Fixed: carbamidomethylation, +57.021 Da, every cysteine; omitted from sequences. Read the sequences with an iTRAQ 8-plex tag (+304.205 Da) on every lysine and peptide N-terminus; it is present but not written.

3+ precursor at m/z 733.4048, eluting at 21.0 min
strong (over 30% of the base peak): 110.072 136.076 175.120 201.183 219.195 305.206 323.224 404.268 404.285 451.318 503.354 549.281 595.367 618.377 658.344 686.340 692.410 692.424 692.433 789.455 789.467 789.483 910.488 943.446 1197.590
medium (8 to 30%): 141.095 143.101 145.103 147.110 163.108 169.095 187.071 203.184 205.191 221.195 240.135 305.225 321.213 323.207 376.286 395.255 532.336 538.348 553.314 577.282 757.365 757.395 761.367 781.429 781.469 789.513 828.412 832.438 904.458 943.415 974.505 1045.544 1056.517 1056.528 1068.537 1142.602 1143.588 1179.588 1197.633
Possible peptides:
  VVDYETGEVLPPGSK: 99%
Explained intensity: 31% | Backbone bonds with an ion: 12 of 14 | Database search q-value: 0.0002 | Precursor neutral mass: 2197.193 Da
Fragment ions: 451.318: y1 | 538.348: y2 | 595.367: y3 | 692.424: y4 | 789.483: y5 | 404.285: b1 | 503.354: b2 | 618.377: b3 | 781.429: b4 | 910.488: b5 | 1068.537: b7 | 1197.590: b8 | 1179.588: b8-H2O | 376.286: a1 | 136.076: immonium Y

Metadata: Taxonomy: Arachis hypogaea. The protease used was trypsin. MS used: TripleTOF 5600.